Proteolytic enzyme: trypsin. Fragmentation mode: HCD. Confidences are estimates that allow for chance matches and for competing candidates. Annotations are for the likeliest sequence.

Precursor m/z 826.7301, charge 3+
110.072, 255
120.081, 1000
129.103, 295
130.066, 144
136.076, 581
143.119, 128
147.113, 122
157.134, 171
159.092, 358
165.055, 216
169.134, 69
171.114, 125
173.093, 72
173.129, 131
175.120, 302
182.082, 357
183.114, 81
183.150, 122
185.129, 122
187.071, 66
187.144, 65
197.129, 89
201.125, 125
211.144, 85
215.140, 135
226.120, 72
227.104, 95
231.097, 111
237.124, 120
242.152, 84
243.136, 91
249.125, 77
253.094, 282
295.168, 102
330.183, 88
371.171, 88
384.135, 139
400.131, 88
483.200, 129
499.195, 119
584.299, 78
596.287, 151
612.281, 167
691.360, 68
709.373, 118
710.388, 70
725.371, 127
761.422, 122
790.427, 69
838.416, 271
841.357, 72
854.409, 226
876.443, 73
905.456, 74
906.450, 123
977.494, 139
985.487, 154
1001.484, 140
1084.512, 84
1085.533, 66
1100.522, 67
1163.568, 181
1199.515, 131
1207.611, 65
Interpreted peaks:
  110.072 imm(H)
  120.081 imm(F)
  136.076 imm(Y)
  182.082 y1
  242.152 int. AGI
  253.094 b2
  295.168 y2
  384.135 b3
  483.200 b4
  584.299 b10-H2O^2
  596.287 b5
  691.360 b6-H2O
  709.373 b6
  838.416 b7
  985.487 b8
Sequence: DHMVLLEFVTAAGITHGM(ox)DELY, possible or DHMVLLEFVTAAGITH(ox)GMDELY, unlikely or DHM(ox)VLLEFVTAAGITHGMDELY, unlikely
These differ only in where the modification sits.
Protein: Green fluorescent protein (GFP, P42212) | Taxon: Aequorea victoria | Precursor neutral mass: 2477.168 Da